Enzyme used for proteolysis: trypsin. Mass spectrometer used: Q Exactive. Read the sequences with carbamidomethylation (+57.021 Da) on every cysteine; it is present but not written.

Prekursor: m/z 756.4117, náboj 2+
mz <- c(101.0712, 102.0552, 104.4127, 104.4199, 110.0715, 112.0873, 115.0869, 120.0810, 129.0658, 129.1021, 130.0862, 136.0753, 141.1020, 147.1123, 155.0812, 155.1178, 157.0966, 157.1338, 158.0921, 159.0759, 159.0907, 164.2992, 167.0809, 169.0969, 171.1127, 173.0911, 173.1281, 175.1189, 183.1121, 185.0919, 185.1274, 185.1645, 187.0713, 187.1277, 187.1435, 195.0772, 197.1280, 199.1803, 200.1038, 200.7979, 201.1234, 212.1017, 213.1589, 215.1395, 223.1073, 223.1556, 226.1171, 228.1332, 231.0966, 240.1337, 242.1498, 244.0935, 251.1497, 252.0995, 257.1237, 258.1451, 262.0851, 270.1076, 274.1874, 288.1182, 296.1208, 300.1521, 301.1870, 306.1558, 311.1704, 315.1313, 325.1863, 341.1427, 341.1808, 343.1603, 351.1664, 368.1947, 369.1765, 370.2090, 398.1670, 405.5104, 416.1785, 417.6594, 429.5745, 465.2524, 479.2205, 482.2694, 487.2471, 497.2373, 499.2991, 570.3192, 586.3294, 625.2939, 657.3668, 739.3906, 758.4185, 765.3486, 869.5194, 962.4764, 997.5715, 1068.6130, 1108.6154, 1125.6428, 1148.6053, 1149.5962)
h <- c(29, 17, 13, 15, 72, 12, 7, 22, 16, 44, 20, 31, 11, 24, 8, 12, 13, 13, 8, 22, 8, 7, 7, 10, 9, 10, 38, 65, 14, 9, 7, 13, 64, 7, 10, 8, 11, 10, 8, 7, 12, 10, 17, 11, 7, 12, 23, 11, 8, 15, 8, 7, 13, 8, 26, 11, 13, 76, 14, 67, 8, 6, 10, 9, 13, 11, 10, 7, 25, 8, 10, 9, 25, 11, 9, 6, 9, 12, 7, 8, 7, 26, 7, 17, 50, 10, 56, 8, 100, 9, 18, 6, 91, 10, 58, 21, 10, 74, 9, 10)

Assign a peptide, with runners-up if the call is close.
GETVGAQLVASPQVR
Probability correct: 99%

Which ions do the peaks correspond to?
101.0712 imm. Q | 102.0552 imm. E | 112.0873 imm. R-NH3 | 129.0658 internal GA | 129.1021 internal VG-CO | 157.0966 internal VG | 158.0921 y1-NH3 | 159.0759 a2 | 167.0809 internal SP-H2O | 171.1127 internal VA | 173.1281 internal TV-CO | 175.1189 y1 | 183.1121 internal TV-H2O | 185.0919 internal SP | 185.1645 internal LV-CO | 187.0713 b2 | 200.1038 internal AQ | 201.1234 internal TV | 213.1589 internal LV | 226.1171 internal PQ | 228.1332 internal QV | 231.0966 internal ET | 240.1337 internal TVG-H2O | 242.1498 internal QL | 257.1237 internal GAQ | 258.1451 internal TVG | 270.1076 b3-H2O | 274.1874 y2 | 288.1182 b3 | 325.1863 internal PQV | 369.1765 b4-H2O | 370.2090 y7-NH3²⁺ | 482.2694 y4-NH3 | 497.2373 b6-H2O | 499.2991 y4 | 586.3294 y5 | 625.2939 b7-H2O | 657.3668 y6 | 869.5194 y8 | 997.5715 y9 | 1068.6130 y10 | 1108.6154 y11-NH3 | 1125.6428 y11

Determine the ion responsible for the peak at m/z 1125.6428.
The m/z 1125.6428 peak is y11, meaning the last 11 residues (GAQLVASPQVR), charge 1+.

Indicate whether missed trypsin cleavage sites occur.
Missed sites: 0.